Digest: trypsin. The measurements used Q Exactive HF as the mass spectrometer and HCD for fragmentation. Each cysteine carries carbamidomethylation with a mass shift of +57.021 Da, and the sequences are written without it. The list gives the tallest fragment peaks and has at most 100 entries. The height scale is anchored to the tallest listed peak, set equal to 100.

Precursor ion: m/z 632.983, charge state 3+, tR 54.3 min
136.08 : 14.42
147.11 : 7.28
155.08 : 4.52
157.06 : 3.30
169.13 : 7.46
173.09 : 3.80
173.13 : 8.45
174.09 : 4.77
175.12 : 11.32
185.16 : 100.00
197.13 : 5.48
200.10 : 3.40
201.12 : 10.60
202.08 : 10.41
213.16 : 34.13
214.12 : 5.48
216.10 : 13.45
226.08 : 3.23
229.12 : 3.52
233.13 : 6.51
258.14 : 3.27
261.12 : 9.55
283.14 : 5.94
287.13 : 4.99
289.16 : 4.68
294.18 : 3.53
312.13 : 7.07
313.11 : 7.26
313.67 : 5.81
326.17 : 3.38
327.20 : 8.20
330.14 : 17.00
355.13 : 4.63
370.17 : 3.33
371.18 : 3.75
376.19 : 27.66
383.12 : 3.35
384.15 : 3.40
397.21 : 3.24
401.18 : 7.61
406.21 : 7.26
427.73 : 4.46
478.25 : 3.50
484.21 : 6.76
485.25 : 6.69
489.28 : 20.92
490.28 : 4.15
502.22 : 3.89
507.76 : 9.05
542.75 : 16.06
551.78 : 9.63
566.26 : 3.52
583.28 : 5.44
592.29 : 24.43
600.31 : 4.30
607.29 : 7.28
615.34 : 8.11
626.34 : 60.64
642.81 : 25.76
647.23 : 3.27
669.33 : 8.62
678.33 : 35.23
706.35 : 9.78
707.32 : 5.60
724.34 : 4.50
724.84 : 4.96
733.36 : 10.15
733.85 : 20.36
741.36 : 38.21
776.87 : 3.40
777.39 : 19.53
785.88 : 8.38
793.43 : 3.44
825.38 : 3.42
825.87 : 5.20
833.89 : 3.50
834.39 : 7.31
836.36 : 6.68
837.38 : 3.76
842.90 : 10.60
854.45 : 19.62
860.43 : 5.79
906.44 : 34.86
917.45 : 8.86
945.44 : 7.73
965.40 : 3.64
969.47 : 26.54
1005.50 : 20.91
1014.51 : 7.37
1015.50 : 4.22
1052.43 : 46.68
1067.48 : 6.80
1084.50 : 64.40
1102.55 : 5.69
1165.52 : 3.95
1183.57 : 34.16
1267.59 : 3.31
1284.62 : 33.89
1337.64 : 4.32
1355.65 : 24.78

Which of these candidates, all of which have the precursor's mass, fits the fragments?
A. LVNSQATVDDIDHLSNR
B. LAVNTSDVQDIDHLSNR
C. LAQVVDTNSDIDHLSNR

Answer: A, LVNSQATVDDIDHLSNR.

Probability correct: 0.99
Fragment matches: internal AT-H2O = 155.08; internal AT = 173.09; internal TV-CO = 173.13; internal NS-CO = 174.09; y1 = 175.12; a2 = 185.16; internal QA = 200.10; internal TV = 201.12; internal NS = 202.08; b2 = 213.16; internal VN = 214.12; internal SQ = 216.10; internal DI = 229.12; internal SQA = 287.13; y2 = 289.16; internal NSQ-H2O = 312.13; y5^2 = 313.67; b3 = 327.20; internal NSQ = 330.14; y3 = 376.19; b4-NH3 = 397.21; internal NSQA = 401.18; y7^2 = 427.73; y4 = 489.28; y9^2 = 542.75; y10-H2O^2 = 583.28; y10^2 = 592.29; y5 = 626.34; y11^2 = 642.81; y12-H2O^2 = 669.33; y12^2 = 678.33; y6-NH3 = 724.34; y13-H2O^2 = 733.36; y13-NH3^2 = 733.85; y6 = 741.36; y14-H2O^2 = 776.87; y14^2 = 785.88; y15-H2O^2 = 833.89; y15-NH3^2 = 834.39; y15^2 = 842.90; y7 = 854.45; y8 = 969.47; y9-NH3 = 1067.48; y9 = 1084.50; y10 = 1183.57; y11-NH3 = 1267.59; y11 = 1284.62; y12-H2O = 1337.64; y12 = 1355.65